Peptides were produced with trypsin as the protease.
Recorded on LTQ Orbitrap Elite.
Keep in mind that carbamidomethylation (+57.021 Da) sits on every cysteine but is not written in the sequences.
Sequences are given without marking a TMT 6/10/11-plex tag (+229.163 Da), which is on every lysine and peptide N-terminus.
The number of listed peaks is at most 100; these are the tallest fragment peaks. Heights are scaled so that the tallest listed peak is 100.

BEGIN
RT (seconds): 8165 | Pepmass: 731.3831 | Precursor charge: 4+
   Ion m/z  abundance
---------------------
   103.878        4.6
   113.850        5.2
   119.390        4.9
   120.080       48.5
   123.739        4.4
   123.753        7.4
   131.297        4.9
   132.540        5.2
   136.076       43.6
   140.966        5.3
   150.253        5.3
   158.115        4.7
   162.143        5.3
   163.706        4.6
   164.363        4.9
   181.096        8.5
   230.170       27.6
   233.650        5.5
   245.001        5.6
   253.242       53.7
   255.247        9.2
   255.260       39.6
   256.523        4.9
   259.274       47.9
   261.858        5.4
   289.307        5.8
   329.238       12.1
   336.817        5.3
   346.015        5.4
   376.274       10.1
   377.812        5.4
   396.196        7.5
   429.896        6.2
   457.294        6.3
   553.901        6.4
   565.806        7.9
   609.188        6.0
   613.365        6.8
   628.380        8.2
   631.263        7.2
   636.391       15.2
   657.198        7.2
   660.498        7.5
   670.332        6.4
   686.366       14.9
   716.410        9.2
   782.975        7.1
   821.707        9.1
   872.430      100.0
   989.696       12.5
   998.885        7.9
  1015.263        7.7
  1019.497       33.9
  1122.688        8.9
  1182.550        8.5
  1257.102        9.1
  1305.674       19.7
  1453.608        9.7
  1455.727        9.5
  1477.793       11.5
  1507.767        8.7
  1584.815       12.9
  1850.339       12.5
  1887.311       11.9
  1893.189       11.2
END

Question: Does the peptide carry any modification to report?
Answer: Modifications to report: none.

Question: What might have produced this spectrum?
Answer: VQNDADFYGPTFSEKEPYK
Conf.: 99%

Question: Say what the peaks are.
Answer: imm(F) 120.080; imm(Y) 136.076; tag ion 230.170; b1 329.238; y1 376.274; b2 457.294; y3 636.391; b4 686.366; b6 872.430; b7 1019.497; y5 1122.688; b8 1182.550

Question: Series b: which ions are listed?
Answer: b1, b2, b4, b6, b7 and b8.

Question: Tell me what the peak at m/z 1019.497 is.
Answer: The peak at m/z 1019.497 is the ion b7, which here means the first 7 residues (VQNDADF), charge 1+.